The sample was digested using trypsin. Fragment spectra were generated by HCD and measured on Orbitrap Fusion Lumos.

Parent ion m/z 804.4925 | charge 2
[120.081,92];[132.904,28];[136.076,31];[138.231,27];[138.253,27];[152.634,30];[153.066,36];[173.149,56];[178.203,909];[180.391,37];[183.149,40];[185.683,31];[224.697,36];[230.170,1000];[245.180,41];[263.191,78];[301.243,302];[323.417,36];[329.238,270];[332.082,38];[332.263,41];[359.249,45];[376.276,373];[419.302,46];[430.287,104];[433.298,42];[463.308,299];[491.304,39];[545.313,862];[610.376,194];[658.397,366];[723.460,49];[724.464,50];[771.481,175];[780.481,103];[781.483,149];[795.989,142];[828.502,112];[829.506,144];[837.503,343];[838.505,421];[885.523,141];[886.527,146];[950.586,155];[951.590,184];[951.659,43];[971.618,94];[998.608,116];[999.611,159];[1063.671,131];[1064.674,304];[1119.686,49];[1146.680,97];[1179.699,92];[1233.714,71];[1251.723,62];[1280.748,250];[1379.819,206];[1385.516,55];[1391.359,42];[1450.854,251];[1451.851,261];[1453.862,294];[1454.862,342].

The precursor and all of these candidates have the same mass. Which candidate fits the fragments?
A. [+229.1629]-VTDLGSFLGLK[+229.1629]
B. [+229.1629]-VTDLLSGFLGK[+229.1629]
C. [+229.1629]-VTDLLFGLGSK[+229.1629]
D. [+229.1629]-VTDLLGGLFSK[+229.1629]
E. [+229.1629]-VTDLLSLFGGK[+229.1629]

Option D, [+229.1629]-VTDLLGGLFSK[+229.1629]. The b and y ion matches total 7 for A, 10 for B, 10 for C, 16 for D and 10 for E.

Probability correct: 99%
Annotation: immonium F 120.081 | tag ion 230.170 | a1 301.243 | b1 329.238 | y1-NH3 359.249 | y1 376.276 | b2 430.287 | y2 463.308 | b3 545.313 | y3 610.376 | b4 658.397 | y4 723.460 | b5 771.481 | y5 780.481 | b6 828.502 | y6 837.503 | b7 885.523 | b7 13C 886.527 | y7 950.586 | y7 13C 951.590 | b8 998.608 | y8 1063.671